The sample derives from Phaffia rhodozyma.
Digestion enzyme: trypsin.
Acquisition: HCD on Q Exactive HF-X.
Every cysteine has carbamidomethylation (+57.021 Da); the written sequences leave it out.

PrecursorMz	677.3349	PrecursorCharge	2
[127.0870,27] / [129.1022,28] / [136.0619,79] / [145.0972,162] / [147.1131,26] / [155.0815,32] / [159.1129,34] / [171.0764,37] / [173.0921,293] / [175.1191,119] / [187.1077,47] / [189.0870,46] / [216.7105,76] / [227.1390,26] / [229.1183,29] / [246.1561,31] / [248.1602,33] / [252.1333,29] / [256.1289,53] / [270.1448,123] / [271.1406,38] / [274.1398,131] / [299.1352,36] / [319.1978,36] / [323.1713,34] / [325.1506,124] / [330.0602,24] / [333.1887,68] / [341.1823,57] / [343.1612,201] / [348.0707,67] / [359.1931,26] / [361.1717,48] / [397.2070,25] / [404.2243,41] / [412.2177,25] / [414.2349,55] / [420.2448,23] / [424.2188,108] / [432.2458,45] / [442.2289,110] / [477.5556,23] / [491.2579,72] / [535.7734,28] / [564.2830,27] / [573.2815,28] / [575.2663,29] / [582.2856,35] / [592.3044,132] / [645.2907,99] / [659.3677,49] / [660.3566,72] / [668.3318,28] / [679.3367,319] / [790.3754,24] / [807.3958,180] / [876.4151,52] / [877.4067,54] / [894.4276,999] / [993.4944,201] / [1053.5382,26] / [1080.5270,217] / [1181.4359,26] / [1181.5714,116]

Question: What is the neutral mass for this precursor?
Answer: 1352.655 Da, obtained as 2 × (m/z − 1.00728).

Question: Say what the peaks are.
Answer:
175.1191: y1
333.1887: y3
404.2243: y4
491.2579: y5
592.3044: y6
679.3367: y7
807.3958: y8
894.4276: y9
993.4944: y10
1080.5270: y11
1181.5714: y12
173.0921: b2
274.1398: b3
361.1717: b4
790.3754: y8-NH3
876.4151: y9-H2O
877.4067: y9-NH3
582.2856: y12-H2O 2+
155.0815: b2-H2O
256.1289: b3-H2O
343.1612: b4-H2O
442.2289: b5-H2O
145.0972: a2
668.3318: precursor-H2O 2+
159.1129: internal SV-CO
171.0764: internal TS-H2O
187.1077: internal SV
189.0870: internal TS
359.1931: internal ATSV

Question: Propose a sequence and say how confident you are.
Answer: TATSVSQSTSAGTR 99%